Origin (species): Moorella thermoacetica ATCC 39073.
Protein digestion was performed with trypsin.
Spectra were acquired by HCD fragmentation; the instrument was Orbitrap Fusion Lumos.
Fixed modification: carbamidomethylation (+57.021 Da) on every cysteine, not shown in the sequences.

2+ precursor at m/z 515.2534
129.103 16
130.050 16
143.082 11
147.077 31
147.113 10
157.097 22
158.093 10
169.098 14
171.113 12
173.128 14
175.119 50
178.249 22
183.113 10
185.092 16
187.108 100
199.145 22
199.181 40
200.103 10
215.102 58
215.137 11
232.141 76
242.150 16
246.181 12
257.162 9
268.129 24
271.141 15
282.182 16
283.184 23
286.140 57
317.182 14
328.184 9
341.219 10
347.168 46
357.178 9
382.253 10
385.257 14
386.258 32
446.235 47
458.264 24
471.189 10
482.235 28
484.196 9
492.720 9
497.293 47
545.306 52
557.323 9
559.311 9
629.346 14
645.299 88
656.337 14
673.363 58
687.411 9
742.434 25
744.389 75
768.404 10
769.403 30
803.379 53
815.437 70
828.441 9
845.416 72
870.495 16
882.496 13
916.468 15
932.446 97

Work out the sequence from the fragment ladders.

The precursor ion (m/z 515.2534, charge 2+) has a neutral mass of 1028.492 Da.

y ions read from the C-terminal end; the starting point is water plus a proton (19.018):
y1 175.119: +156.101 = R
y2 232.141: +57.022 = G
y4 482.235: +250.094 = tentatively S + Y, order unknown
y5 645.299: +163.064 = Y
y7 845.416: +200.117 = tentatively L/I + S, or T + V, order unknown
y8 932.446: +87.030 = S
Remainder from the last y ion to MH+: 97.05 = P

Reading from the N-terminal end, the b series starts at a proton (1.007):
b2 185.092: +184.085 = tentatively P + S, order unknown
b3 286.140: +101.048 = T

Joining the ladders at b 286.140 and y 645.299: 99.07 = V

Partial sequence: PSTVY<250.094>GR.

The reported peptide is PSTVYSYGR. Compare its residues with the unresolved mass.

SY accounts for the 250.094 gap (calc. 250.095).
The peptide's calculated mass is 1028.493 Da.

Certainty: 0.99
Explained peaks: y8 (932.446); y5 (645.299); y2 (232.141); y7 (845.416); b3 (286.140); y1 (175.119); y4 (482.235); b3-H2O (268.129); a2 (157.097); b2 (185.092); YSYG internal (471.189); y1-NH3 (158.093)